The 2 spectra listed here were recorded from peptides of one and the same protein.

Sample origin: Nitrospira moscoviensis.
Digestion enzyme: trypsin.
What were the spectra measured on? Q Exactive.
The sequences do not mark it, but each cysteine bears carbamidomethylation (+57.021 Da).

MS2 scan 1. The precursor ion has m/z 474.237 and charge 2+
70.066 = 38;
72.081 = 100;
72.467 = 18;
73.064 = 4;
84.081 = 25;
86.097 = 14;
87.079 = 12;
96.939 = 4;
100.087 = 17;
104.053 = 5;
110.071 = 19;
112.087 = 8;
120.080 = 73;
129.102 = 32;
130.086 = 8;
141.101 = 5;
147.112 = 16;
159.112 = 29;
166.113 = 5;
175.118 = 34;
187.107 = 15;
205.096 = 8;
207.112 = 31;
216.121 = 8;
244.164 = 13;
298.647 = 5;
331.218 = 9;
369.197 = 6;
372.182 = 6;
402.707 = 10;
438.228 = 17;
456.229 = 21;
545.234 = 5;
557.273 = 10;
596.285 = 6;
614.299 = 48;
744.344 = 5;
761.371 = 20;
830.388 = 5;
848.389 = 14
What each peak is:
y1	175.118
y3	369.197
y4	456.229
y5	557.273
y6	614.299
y7	761.371
y8	848.389
b2	187.107
y6-18	596.285
y6-18(2+)	298.647
y7-17	744.344
y7-18(2+)	372.182
y8-18	830.388
a2	159.112
int. FG	205.096
imm V	72.081
imm H	110.071
imm R-17	112.087
imm F	120.080
Assignment: VSFGTSGHR
Certainty: 99%

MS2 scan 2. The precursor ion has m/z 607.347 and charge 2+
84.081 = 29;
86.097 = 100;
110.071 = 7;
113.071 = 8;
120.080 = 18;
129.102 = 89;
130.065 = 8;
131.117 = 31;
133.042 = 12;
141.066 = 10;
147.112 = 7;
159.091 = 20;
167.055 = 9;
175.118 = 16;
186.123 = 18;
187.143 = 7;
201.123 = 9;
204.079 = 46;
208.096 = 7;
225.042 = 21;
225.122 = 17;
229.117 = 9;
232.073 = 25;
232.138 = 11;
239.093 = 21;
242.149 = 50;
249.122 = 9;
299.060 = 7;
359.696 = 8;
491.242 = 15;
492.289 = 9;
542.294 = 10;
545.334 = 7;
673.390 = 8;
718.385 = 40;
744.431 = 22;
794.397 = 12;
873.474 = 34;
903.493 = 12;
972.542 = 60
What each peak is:
y1	175.118
y2	232.138
y5	545.334
y6	673.390
y7	744.431
y8	873.474
y9	972.542
b2	242.149
y10-17(2+)	542.294
b2-17	225.122
imm L/I	86.097
Assignment: IQVEAQSLIGR
Certainty: 99%

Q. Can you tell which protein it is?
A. Phosphoglucomutase (pgm, A0A0K2GD12).

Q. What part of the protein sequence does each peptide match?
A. VSFGTSGHR (39-47), IQVEAQSLIGR (532-542).

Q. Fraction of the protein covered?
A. They cover 4% of the protein, 20 of its 547 residues.